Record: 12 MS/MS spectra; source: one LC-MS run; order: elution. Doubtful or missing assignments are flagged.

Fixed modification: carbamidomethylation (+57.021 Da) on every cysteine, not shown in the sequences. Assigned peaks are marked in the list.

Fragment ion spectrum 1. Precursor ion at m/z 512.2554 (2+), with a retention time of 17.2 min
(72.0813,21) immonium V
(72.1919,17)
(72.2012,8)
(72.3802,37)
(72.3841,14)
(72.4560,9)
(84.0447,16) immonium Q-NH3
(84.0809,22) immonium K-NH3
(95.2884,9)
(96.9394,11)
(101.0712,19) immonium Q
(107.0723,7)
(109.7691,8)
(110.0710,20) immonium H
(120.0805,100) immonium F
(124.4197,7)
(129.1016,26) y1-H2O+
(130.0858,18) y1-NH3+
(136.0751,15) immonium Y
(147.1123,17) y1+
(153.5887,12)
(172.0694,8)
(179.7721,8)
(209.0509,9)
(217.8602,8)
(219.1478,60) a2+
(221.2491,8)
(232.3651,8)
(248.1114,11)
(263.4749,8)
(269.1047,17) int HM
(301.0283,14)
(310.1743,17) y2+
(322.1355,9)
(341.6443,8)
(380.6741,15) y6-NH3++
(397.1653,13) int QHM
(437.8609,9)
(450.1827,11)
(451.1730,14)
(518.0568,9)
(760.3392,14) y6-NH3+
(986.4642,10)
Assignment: FVQHMAYK (prob. 30%)

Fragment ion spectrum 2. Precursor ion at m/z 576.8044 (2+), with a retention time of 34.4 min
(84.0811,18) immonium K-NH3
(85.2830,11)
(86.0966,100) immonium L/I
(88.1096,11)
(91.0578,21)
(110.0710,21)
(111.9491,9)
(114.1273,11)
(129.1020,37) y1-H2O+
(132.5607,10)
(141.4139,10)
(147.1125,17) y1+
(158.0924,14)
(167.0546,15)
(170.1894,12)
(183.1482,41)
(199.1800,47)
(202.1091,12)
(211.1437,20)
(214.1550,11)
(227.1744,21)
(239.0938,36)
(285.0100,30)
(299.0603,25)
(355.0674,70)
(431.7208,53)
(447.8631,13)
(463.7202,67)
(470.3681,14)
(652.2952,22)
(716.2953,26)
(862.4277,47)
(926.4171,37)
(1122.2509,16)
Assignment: KYQELMNVK (prob. 40%)

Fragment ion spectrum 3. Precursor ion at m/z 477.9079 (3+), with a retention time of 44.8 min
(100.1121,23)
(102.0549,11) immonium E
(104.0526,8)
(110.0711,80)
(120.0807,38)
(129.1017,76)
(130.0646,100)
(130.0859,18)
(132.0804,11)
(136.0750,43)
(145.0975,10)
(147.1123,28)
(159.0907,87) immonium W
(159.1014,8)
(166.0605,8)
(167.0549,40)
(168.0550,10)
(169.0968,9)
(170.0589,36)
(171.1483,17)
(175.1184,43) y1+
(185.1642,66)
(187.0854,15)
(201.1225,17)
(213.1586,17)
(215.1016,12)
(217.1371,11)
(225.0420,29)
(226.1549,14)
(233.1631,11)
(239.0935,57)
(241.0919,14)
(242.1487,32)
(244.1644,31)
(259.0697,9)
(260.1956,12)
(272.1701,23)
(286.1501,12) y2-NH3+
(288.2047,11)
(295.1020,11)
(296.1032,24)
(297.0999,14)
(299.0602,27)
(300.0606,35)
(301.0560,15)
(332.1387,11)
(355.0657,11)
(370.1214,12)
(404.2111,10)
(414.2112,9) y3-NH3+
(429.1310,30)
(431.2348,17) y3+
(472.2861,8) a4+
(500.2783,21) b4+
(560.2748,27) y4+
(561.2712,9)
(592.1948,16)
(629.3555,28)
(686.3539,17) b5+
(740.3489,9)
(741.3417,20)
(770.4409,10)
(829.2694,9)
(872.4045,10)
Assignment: IRTEWWEQQR (prob. 80%)

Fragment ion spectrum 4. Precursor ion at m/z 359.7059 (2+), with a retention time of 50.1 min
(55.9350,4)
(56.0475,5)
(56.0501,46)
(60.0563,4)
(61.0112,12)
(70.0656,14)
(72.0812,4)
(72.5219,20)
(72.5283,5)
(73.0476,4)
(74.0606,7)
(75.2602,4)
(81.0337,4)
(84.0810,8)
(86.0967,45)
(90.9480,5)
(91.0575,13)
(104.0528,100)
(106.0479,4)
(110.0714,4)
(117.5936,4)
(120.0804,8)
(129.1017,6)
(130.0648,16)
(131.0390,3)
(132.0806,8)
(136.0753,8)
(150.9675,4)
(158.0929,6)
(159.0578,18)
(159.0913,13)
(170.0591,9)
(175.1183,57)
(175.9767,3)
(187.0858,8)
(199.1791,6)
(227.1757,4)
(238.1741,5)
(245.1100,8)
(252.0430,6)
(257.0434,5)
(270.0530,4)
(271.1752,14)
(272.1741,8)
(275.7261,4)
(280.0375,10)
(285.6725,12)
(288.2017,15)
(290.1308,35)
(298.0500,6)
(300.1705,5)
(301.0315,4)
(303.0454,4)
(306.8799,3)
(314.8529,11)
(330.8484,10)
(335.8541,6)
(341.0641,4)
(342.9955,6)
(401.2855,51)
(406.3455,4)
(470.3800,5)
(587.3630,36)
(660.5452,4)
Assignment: no peptide assigned

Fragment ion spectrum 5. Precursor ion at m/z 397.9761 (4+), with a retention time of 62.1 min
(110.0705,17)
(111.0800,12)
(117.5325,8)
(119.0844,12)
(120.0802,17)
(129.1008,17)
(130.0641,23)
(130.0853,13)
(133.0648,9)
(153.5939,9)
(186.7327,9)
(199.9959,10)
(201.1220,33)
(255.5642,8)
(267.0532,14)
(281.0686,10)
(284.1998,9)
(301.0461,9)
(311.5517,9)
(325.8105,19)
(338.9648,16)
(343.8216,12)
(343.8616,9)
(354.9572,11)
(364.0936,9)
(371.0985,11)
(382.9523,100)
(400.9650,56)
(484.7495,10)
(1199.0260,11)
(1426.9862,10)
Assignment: none found

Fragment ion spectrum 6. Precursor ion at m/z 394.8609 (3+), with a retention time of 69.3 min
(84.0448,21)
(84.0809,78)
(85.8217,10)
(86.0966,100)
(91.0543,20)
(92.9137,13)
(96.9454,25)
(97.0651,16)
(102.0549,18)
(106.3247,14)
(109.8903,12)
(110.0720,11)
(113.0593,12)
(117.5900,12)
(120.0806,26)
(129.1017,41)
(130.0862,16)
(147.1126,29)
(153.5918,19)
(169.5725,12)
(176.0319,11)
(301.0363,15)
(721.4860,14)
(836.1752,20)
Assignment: no peptide assigned

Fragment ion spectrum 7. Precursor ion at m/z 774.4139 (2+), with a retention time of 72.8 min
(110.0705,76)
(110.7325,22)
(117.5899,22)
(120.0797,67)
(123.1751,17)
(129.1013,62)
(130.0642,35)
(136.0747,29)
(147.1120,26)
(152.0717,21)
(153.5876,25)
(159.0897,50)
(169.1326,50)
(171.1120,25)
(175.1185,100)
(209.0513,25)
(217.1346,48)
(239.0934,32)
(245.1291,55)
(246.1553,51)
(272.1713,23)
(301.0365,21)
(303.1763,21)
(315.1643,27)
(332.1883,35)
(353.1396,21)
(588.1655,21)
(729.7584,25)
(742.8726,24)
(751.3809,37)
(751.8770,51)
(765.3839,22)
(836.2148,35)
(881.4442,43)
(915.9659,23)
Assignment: unassigned

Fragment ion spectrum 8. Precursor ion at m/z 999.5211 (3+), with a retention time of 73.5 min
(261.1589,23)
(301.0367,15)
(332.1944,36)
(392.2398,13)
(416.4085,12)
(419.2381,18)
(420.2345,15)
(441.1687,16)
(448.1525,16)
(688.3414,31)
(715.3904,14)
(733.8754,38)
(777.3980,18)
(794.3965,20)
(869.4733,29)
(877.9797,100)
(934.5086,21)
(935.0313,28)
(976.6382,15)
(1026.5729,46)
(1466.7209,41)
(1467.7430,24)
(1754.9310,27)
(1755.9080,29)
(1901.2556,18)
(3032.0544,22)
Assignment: unknown

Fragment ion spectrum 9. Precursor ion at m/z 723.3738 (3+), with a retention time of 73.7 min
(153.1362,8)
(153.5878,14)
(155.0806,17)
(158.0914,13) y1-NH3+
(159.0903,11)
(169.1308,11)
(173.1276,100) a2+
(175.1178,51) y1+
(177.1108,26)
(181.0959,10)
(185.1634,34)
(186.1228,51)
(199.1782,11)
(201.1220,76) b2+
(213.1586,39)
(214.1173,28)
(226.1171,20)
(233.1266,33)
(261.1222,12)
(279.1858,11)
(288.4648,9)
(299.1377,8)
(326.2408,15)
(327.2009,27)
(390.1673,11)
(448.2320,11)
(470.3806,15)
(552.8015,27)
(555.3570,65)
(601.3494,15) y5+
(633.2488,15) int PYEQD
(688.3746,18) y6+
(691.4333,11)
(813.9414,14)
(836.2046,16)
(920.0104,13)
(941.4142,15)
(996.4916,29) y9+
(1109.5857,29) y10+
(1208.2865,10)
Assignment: TVLPYEQDIINGHSPVMVR (prob. 90%)
PTMs: none
Bond coverage: 6 of 18
Protein: SGNH hydrolase-type esterase domain-containing protein (NITMOv2_0347, A0A0K2G773)

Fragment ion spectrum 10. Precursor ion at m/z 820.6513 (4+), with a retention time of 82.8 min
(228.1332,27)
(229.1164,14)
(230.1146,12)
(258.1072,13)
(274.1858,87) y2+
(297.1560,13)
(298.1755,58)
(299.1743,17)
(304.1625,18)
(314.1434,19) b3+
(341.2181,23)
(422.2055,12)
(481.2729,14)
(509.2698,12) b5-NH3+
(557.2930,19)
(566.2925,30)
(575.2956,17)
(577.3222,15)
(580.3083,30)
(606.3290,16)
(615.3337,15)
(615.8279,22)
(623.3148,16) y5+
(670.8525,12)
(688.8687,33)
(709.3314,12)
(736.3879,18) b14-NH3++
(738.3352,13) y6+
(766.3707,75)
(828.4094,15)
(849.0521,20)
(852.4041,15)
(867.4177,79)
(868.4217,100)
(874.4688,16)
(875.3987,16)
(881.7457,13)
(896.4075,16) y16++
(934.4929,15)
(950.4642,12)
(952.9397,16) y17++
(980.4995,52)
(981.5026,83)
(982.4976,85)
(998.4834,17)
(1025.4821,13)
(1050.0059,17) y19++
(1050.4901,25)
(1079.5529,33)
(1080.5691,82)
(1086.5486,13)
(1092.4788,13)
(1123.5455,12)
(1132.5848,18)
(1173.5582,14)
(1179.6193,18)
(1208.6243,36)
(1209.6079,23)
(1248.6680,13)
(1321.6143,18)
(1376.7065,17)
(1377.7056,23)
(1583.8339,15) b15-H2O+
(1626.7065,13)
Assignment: GQQVLIPSPFNGHLLEAARPADDDDYADVR (prob. 60%)

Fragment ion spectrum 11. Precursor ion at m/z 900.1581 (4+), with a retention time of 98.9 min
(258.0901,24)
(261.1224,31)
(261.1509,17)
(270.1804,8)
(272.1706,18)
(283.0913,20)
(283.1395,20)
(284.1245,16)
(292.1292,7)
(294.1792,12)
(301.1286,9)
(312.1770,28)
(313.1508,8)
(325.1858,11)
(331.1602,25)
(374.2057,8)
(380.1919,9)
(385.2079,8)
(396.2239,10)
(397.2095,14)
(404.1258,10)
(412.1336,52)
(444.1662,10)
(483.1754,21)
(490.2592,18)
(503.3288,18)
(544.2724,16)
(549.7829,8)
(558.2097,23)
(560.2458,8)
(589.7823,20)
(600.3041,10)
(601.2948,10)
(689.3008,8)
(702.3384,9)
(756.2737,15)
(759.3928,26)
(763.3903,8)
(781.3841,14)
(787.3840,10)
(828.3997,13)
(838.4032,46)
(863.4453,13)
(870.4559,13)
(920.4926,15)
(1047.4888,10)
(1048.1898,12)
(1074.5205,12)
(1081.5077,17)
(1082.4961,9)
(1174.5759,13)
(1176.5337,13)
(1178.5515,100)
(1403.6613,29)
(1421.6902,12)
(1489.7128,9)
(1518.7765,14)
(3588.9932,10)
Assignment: unknown

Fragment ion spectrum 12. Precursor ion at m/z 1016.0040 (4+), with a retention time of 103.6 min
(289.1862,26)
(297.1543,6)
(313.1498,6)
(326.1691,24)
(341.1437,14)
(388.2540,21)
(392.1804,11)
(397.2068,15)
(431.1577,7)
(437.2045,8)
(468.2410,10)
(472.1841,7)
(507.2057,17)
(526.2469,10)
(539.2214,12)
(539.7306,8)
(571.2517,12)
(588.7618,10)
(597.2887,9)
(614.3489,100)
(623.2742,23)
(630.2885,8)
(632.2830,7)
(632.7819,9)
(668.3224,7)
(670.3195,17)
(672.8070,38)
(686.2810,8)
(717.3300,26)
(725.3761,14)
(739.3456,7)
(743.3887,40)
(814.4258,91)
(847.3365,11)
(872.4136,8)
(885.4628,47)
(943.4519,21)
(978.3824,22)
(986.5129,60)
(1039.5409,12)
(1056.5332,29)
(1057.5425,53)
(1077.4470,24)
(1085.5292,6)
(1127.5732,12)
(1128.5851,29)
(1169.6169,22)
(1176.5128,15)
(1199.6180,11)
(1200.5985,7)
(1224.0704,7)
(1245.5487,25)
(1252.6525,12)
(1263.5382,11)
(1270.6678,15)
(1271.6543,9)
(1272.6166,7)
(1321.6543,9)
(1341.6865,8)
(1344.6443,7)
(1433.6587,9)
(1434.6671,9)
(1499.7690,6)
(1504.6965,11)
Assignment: no peptide assigned

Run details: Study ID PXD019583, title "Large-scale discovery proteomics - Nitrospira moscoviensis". The sample was prepared from Nitrospira moscoviensis. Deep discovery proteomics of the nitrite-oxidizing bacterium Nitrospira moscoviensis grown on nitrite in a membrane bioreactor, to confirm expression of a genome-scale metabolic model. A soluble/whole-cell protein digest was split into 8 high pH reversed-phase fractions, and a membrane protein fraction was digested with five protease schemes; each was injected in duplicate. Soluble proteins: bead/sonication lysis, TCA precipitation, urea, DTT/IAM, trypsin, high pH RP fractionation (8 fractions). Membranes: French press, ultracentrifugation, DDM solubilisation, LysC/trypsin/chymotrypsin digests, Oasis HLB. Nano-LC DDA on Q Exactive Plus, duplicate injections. The sample: run type: fraction series; strain: M-1; genome: NZ_CP011801.1; material: cells; medium: NOB mineral salts medium with nitrite; setting: membrane bioreactor, steady state; extract: soluble protein fraction, high pH reversed-phase fractionated; fraction: high pH fraction 6. Digested with trypsin.